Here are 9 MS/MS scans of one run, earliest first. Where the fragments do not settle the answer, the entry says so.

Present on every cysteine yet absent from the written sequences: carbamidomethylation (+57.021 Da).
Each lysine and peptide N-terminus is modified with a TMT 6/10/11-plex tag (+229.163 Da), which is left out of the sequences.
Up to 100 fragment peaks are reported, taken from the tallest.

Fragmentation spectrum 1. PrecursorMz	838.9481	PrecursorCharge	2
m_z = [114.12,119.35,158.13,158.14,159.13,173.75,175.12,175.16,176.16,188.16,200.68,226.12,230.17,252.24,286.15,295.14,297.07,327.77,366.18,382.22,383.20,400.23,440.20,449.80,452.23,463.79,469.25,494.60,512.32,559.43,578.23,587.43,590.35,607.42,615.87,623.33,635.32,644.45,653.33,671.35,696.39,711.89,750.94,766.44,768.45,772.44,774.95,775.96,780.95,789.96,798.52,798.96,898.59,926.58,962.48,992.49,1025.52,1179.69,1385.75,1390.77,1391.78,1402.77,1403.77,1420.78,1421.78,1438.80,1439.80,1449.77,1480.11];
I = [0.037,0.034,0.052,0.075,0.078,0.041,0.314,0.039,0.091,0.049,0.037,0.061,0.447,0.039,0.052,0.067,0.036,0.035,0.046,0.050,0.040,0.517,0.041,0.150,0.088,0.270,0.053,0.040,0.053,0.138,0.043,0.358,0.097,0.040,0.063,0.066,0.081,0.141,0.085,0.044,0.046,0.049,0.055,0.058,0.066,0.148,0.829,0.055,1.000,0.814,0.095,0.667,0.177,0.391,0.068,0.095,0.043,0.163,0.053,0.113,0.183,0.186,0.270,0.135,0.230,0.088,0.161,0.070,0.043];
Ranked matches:
1) KGPGQPSS[Phospho]PQR [secure]
Modifications: phosphorylation on S8; From protein: CD2 antigen cytoplasmic tail-binding protein 2 (CD2BP2, O95400); Residues: 188-198; Protein's organism: Homo sapiens; Neutral mass: 1675.882 Da
Identified fragments: precursor-H3PO4(2+) = 789.96; y3 = 400.23; intact tag = 230.17; b5 = 926.58; b1 = 587.43; y1 = 175.12; b5(2+) = 463.79; a5 = 898.59; b8-H3PO4 = 1179.69; b2 = 644.45; a1 = 559.43; b8-H3PO4(2+) = 590.35; b4 = 798.52; y10-H3PO4 = 992.49; y6-H3PO4 = 653.33; y4-H3PO4 = 469.25; b6(2+) = 512.32; y2-NH3 = 286.15; y3-H2O = 382.22; y3-NH3 = 383.20

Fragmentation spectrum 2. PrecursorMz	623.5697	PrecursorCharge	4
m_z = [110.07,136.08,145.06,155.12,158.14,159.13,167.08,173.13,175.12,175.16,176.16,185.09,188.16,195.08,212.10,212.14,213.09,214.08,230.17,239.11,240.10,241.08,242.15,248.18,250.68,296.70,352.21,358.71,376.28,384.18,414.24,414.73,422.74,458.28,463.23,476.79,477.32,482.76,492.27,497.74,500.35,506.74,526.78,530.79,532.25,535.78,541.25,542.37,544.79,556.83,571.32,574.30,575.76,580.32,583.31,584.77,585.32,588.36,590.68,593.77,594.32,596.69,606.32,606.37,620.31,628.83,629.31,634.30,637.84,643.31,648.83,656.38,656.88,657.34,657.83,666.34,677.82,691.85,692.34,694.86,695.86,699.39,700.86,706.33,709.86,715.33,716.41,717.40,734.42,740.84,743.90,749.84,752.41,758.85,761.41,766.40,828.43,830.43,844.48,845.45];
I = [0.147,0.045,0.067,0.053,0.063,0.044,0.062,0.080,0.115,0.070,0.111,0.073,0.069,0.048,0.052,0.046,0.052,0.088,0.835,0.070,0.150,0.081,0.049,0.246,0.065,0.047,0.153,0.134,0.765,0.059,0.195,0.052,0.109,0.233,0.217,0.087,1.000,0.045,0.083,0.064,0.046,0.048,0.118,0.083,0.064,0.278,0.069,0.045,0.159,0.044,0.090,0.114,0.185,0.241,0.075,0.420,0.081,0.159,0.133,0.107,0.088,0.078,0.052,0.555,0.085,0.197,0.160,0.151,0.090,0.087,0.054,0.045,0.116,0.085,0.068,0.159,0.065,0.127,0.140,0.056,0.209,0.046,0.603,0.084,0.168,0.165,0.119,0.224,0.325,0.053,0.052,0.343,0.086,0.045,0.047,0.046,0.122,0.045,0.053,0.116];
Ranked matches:
1) RRS[Phospho]TDSSSVSGSLQQETK [favoured]
2) RRST[Phospho]DSSSVSGSLQQETK [outside chance]
From protein: Caspase activity and apoptosis inhibitor 1 (CAAP1, Q9H8G2); Residues: 87-104; Protein's organism: Homo sapiens; Neutral mass: 2490.250 Da
Identified fragments for the first candidate: y2 = 477.32; intact tag = 230.17; y1 = 376.28; y3 = 606.37; b8-H2O(2+) = 584.77; b12-H2O(2+) = 749.84; y4 = 734.42; y4-NH3 = 717.40; b5(2+) = 463.23; b5-H3PO4(2+) = 414.24; b12-H3PO4(2+) = 709.86; b11(2+) = 715.33; b11-H3PO4(2+) = 666.34; y3-H2O = 588.36; b8-H3PO4(2+) = 544.79; b9-H2O(2+) = 634.30; b3-NH3 = 692.34; y4-H2O(2+) = 358.71; y4-H2O = 716.41; y5-NH3 = 845.45; y5-H2O(2+) = 422.74; b8(2+) = 593.77; b10-H3PO4(2+) = 637.84; b9-H3PO4(2+) = 594.32; b9(2+) = 643.31; b11-H2O(2+) = 706.33; b7-H2O(2+) = 541.25; internal-SG = 145.06; b10-H2O(2+) = 677.82; b6-H2O(2+) = 497.74; y5-H2O = 844.48; internal-LQ = 242.15; b6(2+) = 506.74; b13-H3PO4(2+) = 766.40; b12(2+) = 758.85; b14-H3PO4(2+) = 830.43; b2 = 542.37

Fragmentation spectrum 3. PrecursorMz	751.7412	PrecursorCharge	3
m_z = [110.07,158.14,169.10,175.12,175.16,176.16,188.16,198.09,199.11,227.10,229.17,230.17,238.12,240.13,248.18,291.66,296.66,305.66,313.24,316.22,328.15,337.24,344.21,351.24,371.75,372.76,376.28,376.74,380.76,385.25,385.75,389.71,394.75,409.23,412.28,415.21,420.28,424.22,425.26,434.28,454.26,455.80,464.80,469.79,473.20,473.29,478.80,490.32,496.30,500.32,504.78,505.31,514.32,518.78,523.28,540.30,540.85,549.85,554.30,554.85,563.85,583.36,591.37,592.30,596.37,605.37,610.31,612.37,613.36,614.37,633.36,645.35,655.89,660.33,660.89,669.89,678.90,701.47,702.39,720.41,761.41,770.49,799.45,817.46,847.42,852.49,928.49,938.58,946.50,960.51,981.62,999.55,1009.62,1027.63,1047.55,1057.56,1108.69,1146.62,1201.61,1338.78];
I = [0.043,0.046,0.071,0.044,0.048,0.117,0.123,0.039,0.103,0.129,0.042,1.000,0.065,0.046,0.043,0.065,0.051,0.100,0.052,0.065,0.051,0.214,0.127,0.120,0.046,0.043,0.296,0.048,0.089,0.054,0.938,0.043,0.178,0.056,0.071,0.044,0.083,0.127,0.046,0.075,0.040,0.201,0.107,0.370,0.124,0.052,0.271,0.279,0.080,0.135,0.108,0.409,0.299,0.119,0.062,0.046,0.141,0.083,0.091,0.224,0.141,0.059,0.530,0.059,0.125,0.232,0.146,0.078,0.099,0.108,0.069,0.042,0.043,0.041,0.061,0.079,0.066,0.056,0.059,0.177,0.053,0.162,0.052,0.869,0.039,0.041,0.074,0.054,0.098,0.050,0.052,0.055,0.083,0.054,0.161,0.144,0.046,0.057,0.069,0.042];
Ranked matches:
1) NKS[Phospho]PAAVTEPETNK [secure]
Modifications: phosphorylation on S3; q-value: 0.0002; From protein: Katanin p60 ATPase-containing subunit A1 (KATNA1, O75449); Residues: 168-181; Protein's organism: Homo sapiens; Neutral mass: 2252.202 Da
Identified fragments: intact tag = 230.17; b3-H3PO4(2+) = 385.75; y5 = 817.46; y3 = 591.37; b6-H3PO4(2+) = 505.31; b5-H3PO4(2+) = 469.79; y1 = 376.28; y2 = 490.32; b8-H3PO4(2+) = 605.37; b7-H3PO4(2+) = 554.85; y4 = 720.41; b3-H3PO4 = 770.49; y7 = 1047.55; internal-EP = 227.10; b1 = 344.21; b2(2+) = 351.24; b5(2+) = 518.78; internal-EP-CO = 199.11; y6 = 946.50; b6(2+) = 554.30; b6-H3PO4 = 1009.62; b9-H3PO4(2+) = 669.89; b4-H3PO4(2+) = 434.28; y6-H2O = 928.49; internal-PA = 169.10; a1 = 316.22; y4-H2O = 702.39; y8 = 1146.62; y5(2+) = 409.23; b2 = 701.47; b5-H3PO4 = 938.58; y5-H2O = 799.45; y2-NH3 = 473.29; internal-TEP = 328.15; b7-H3PO4 = 1108.69; internal-PAA = 240.13; b9-H3PO4 = 1338.78; b8-H2O(2+) = 645.35

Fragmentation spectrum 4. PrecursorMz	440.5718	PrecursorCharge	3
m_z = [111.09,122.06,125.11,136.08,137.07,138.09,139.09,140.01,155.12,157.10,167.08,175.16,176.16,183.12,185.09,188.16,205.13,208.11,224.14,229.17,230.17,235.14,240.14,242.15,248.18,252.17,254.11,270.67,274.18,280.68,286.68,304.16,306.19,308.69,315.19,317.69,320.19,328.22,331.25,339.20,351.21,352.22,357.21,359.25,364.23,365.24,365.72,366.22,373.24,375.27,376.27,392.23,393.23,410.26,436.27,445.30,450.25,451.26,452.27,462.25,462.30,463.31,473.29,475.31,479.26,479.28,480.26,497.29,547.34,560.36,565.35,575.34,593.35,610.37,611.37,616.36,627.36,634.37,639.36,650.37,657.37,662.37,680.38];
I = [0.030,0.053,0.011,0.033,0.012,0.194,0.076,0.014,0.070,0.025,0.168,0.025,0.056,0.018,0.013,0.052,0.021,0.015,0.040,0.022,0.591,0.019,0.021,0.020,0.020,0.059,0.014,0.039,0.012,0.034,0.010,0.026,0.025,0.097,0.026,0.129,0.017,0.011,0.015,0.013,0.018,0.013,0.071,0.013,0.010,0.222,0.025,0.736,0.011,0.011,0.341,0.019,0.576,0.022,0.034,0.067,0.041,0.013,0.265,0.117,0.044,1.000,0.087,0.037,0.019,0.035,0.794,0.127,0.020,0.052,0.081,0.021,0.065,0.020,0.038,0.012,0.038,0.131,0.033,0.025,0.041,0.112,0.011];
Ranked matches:
1) YSLS[Phospho]PSK [secure]
Modifications: phosphorylation on S4; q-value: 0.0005; Neutral mass: 1318.694 Da
Identified fragments: y2 = 463.31; b2 = 480.26; intact tag = 230.17; b1 = 393.23; y1 = 376.27; a2 = 452.27; a1 = 365.24; internal-PS-H2O = 167.08; b2-H2O = 462.25; b4-H3PO4 = 662.37; a3 = 565.35; y2-H2O = 445.30; b3 = 593.35; y3 = 560.36; y3(2+) = 280.68; imm(Y) = 136.08; y4-H3PO4(2+) = 315.19; internal-PS-CO = 157.10; b3-H2O = 575.34; y1-NH3 = 359.25; internal-PS = 185.09

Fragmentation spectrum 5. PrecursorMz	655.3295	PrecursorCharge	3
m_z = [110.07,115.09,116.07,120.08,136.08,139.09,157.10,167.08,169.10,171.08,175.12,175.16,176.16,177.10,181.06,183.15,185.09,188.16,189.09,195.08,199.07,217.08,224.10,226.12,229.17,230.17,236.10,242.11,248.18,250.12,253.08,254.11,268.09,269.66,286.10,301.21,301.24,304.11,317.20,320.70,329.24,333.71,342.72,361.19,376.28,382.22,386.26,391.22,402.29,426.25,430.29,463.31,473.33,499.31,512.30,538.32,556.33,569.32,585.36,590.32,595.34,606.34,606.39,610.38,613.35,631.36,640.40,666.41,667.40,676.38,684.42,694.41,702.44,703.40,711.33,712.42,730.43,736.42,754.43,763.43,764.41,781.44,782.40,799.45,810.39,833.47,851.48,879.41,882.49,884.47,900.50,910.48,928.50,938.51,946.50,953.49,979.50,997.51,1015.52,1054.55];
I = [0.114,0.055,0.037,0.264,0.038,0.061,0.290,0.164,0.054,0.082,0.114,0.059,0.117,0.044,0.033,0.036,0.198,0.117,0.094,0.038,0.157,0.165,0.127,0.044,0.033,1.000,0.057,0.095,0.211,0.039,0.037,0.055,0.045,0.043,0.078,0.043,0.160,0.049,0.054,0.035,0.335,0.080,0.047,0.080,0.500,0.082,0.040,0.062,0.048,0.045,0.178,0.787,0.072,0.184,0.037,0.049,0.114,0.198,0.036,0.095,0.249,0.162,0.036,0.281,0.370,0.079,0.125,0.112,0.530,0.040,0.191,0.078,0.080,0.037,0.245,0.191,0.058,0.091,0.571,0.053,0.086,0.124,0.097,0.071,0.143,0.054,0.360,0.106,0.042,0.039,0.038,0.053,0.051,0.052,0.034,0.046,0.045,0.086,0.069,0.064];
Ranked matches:
1) VTS[Phospho]GGVSESPSGFSK [secure]
Modifications: phosphorylation on S3; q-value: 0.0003; From protein: Serine/threonine-protein kinase Chk1 (CHEK1, O14757); Residues: 278-292; Protein's organism: Homo sapiens; Neutral mass: 1962.967 Da
Identified fragments: intact tag = 230.17; y2 = 463.31; y5 = 754.43; y4 = 667.40; y1 = 376.28; b5-H3PO4 = 613.35; y6 = 851.48; b1 = 329.24; internal-GV = 157.10; y3 = 610.38; imm(F) = 120.08; b5 = 711.33; internal-SP = 185.09; b6-H3PO4 = 712.42; b3-H3PO4 = 499.31; b2 = 430.29; internal-SE = 217.08; internal-SP-H2O = 167.08; a1 = 301.24; internal-SE-H2O = 199.07; b6 = 810.39; internal-PSG-H2O = 224.10; b4-H3PO4 = 556.33; b7-H2O = 879.41; a6 = 782.40; internal-PSG = 242.11; internal-SE-CO = 189.09; y5-H2O = 736.42; internal-SES-H2O = 286.10; b7-H3PO4 = 799.45; b9-H3PO4 = 1015.52; y6-H2O = 833.47; y7 = 938.51; b8-H3PO4 = 928.50; internal-SES = 304.11; a2 = 402.29; y6(2+) = 426.25

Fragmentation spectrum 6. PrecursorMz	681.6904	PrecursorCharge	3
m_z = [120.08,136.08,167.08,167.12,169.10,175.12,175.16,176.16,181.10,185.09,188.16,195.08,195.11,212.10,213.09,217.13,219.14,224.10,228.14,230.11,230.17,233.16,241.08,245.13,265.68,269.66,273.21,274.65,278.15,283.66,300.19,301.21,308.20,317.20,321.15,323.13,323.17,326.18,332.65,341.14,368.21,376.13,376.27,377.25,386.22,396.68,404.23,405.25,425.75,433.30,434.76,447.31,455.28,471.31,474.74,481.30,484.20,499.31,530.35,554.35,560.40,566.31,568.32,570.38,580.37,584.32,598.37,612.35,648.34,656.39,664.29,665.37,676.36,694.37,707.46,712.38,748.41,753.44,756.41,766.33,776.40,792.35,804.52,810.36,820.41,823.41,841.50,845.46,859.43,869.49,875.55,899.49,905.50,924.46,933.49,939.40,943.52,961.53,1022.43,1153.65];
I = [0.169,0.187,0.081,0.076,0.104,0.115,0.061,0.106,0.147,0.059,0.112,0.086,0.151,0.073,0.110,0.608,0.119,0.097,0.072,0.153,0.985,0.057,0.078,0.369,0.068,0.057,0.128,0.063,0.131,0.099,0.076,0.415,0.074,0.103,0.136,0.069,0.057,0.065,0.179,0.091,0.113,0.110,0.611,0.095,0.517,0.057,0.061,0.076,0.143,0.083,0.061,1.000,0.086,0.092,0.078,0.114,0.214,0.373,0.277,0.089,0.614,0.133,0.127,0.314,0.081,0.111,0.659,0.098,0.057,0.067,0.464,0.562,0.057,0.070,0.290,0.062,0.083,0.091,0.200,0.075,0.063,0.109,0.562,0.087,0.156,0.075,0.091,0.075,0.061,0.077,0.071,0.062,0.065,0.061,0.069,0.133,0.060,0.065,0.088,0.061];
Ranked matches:
1) SS[Phospho]PTQETQAPFIAK [secure]
Modifications: phosphorylation on S2; From protein: Isoform 5 of Zinc finger protein 185 (ZNF185, O15231-5); Residues: 42-55; Protein's organism: Homo sapiens; Neutral mass: 2042.049 Da
Identified fragments: y2 = 447.31; intact tag = 230.17; y3 = 560.40; y1 = 376.27; y5 = 804.52; b2-H3PO4 = 386.22; b4-H2O = 664.29; y4 = 707.46; b2 = 484.20; imm(F) = 120.08; b6 = 939.40; b4-H3PO4 = 584.32; b5-H2O = 792.35; b1 = 317.20; b7-H2O = 1022.43; b5 = 810.36; y6 = 875.55; b5-H3PO4 = 712.38

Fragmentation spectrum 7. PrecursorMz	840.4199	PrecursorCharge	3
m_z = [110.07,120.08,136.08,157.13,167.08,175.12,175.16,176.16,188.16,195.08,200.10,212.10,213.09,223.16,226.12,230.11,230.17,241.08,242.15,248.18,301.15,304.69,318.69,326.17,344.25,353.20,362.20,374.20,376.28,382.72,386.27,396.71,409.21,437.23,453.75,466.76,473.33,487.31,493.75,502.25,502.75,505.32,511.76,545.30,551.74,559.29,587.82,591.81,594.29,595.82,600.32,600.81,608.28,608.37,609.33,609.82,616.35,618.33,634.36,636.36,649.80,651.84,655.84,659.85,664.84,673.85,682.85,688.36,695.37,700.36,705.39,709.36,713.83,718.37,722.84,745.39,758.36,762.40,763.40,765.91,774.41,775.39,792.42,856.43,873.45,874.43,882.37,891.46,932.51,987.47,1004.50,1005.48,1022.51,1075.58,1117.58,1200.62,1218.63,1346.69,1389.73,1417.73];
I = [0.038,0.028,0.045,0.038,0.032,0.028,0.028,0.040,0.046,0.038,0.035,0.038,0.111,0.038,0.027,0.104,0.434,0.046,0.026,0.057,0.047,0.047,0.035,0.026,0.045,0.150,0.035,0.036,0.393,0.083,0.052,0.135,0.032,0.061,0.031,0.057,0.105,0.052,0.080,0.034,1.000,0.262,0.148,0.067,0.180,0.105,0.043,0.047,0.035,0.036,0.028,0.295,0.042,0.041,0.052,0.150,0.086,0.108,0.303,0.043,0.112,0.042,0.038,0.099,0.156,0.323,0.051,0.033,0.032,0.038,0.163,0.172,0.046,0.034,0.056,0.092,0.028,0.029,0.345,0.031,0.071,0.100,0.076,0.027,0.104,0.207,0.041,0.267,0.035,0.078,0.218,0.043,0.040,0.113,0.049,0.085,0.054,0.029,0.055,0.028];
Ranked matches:
1) RSYS[Phospho]SPDITQAIQEEEK [uncertain]
2) RSYSS[Phospho]PDITQAIQEEEK [uncertain]
From protein: Ubiquitin carboxyl-terminal hydrolase 8 (USP8, P40818); Residues: 715-731; Protein's organism: Homo sapiens; Neutral mass: 2518.238 Da
Identified fragments for the first candidate: b7-H3PO4(2+) = 502.75; intact tag = 230.17; y1 = 376.28; y4 = 763.40; b10-H3PO4(2+) = 673.85; y3 = 634.36; y5 = 891.46; y2 = 505.32; b7-H3PO4 = 1004.50; y5-NH3 = 874.43; b7(2+) = 551.74; b11-H3PO4(2+) = 709.36; b4-H3PO4 = 705.39; b9-H3PO4(2+) = 609.82; b4-H3PO4(2+) = 353.20; b5-H3PO4(2+) = 396.71; y7 = 1075.58; b9-H2O(2+) = 649.80; internal-PD = 213.09; b8-H3PO4(2+) = 559.29; y5-H2O = 873.45; internal-TQ = 230.11; y4-H2O = 745.39; y3-H2O = 616.35; b5-H3PO4 = 792.42; y5-H2O(2+) = 437.23; b10(2+) = 722.84; b9-H3PO4 = 1218.63; y2-H2O = 487.31; b1 = 386.27; b8-H3PO4 = 1117.58; internal-TQA = 301.15; b10-H2O(2+) = 713.83; imm(Y) = 136.08; b3 = 636.36; b8(2+) = 608.28; a3 = 608.37; internal-TQ-H2O = 212.10; internal-QA = 200.10; b3(2+) = 318.69; b12-H3PO4(2+) = 765.91; b10-H3PO4 = 1346.69; b11(2+) = 758.36; b11-H3PO4 = 1417.73; internal-IQ = 242.15; internal-PDI = 326.17

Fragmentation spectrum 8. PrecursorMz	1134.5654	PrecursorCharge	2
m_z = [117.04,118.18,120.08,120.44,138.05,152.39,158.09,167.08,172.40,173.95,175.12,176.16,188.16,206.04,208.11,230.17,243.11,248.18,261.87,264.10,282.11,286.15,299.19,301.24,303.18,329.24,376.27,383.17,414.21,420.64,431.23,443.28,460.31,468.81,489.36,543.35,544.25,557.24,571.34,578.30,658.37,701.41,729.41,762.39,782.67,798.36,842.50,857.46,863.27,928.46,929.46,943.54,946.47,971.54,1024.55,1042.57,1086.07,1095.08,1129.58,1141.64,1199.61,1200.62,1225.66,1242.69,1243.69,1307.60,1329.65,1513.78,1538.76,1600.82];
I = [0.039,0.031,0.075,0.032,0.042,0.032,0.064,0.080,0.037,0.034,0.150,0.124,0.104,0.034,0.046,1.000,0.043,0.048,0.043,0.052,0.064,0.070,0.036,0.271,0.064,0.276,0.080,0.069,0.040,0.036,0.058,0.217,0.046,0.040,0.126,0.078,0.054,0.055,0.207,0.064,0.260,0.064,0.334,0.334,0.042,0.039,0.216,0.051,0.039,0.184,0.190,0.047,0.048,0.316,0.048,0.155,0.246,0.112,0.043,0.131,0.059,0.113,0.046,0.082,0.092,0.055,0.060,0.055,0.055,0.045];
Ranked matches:
1) VNQSALEAVTPS[Phospho]PSFQQR [probable]
Modifications: phosphorylation on S12; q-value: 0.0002; From protein: DCC-interacting protein 13-alpha (APPL1, Q9UKG1); Residues: 390-407; Protein's organism: Homo sapiens; Neutral mass: 2267.116 Da
Identified fragments: intact tag = 230.17; b5 = 729.41; y6 = 762.39; b7 = 971.54; b1 = 329.24; a1 = 301.24; b4 = 658.37; b2 = 443.28; b6 = 842.50; b3 = 571.34; y8-H3PO4+i = 929.46; y8-H3PO4 = 928.46; b8 = 1042.57; y1 = 175.12; b9 = 1141.64; b10+i = 1243.69; b10 = 1242.69; a3 = 543.35; imm(F) = 120.08; y2-NH3 = 286.15; y1-NH3 = 158.09; y4 = 578.30; a5 = 701.41; y2 = 303.18; y11-H3PO4 = 1199.61; y3 = 431.23; b8-H2O = 1024.55; a7 = 943.54; b10-NH3 = 1225.66; internal-NQ = 243.11; y3-NH3 = 414.21

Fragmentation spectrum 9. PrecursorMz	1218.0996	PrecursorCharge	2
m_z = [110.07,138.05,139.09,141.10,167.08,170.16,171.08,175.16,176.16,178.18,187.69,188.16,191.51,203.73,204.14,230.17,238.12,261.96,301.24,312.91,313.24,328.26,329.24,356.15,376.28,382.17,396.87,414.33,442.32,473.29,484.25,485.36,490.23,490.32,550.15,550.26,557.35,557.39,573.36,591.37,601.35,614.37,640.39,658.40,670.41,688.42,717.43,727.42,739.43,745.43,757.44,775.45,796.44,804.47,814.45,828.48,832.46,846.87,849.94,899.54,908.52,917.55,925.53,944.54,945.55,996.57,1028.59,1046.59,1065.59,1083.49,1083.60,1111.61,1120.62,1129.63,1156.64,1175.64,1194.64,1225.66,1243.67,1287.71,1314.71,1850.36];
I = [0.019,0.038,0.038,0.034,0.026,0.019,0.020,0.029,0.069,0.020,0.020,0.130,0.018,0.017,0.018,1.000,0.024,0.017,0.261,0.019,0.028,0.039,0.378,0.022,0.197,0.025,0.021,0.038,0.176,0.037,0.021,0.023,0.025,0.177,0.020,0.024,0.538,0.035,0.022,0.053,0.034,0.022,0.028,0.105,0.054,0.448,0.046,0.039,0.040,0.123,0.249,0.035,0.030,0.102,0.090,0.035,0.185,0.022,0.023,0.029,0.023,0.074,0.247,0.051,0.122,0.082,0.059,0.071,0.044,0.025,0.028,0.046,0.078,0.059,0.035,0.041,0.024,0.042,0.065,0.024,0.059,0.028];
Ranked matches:
1) VLDTSSLTQS[Phospho]APAS[Phospho]PTNK [favoured]
2) VLDTSSLT[Phospho]QSAPAS[Phospho]PTNK [outside chance]
From protein: Regulatory-associated protein of mTOR (RPTOR, Q8N122); Residues: 850-867; Protein's organism: Homo sapiens; Neutral mass: 2434.185 Da
Identified fragments for the first candidate: intact tag = 230.17; b3 = 557.35; y4 = 688.42; b1 = 329.24; a1 = 301.24; y5-H3PO4 = 757.44; y7-H3PO4 = 925.53; y1 = 376.28; b6 = 832.46; y2 = 490.32; b2 = 442.32; b5 = 745.43; b7 = 945.55; b4 = 658.40; a6 = 804.47; b6-H2O = 814.45; y8-H3PO4 = 996.57; a7 = 917.55; b8 = 1046.59; b10-H3PO4 = 1243.67; b8-H2O = 1028.59; b11-H3PO4 = 1314.71; y4-H2O = 670.41; y3 = 591.37; a5 = 717.43; b5-H2O = 727.42; a2 = 414.33; y2-NH3 = 473.29; b9-H2O = 1156.64; y6-H3PO4 = 828.48; b4-H2O = 640.39; y3-H2O = 573.36

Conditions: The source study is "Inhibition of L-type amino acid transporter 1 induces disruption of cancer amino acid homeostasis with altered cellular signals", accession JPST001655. The sample was obtained from Homo sapiens. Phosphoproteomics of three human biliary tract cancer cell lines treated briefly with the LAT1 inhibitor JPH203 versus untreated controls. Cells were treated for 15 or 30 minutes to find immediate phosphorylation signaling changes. Experimental condition: material: biliary tract cancer cells; strain: KKU-213; time: 30 min; extract: Fe(III)-IMAC phosphopeptide enrichment. The protease here was trypsin. Which instrument? Q Exactive.